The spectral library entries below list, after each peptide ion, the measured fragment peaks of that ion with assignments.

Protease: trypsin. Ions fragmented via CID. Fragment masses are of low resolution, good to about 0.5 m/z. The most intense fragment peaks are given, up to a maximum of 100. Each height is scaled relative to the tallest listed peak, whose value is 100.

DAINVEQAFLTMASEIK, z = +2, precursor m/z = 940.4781
389.14 13 y3
476.17 39 y4
477.08 15 y4 isotope
513.20 18 b5
547.15 29 y5
548.02 23
642.17 22 b6
647.26 22
648.22 16
678.25 47 y6
679.16 16 y6 isotope
713.20 13
770.11 19 b7
779.25 92 y7
780.27 34 y7 isotope
781.23 15
791.12 27
794.28 21
801.48 21
810.83 15
819.93 18
822.19 14
825.50 20
833.26 15
835.90 15
841.23 41 b8
842.08 18 b8 isotope
860.72 14
862.21 21
866.34 25
867.08 14
878.38 13
881.18 15
886.07 39
887.11 14
890.58 16
892.32 68 y8
893.31 34 y8 isotope
894.37 14
895.67 29
899.38 14
903.10 15
905.13 73
908.03 15
909.93 16
911.29 28
912.77 26
913.91 26
914.64 27
916.11 25
916.91 31
919.34 21
922.01 60
922.71 81
923.34 100
924.26 42
925.29 23
926.82 21
927.75 13
928.55 21
931.93 34
960.38 14 a9
961.65 13
966.26 32
983.83 14
988.35 37 b9
989.50 26 b9 isotope
990.39 15
1021.79 13
1038.58 22
1039.37 48 y9
1040.46 38 y9 isotope
1041.42 14
1047.99 20
1073.50 26
1078.11 15
1101.40 50 b10
1102.31 22 b10 isotope
1110.43 26 y10
1111.52 30
1150.46 17
1152.48 16
1166.29 14
1172.96 16
1200.15 19
1202.47 21 b11
1203.39 26
1206.09 25
1238.48 55 y11
1239.48 30 y11 isotope
1240.18 13
1367.52 49 y12
1368.44 52 y12 isotope
1369.23 23
1404.48 28 b13
1405.44 15 b13 isotope
1406.43 13
1466.48 14 y13
1491.46 14 b14
1734.79 16
Estimated confidence: 99%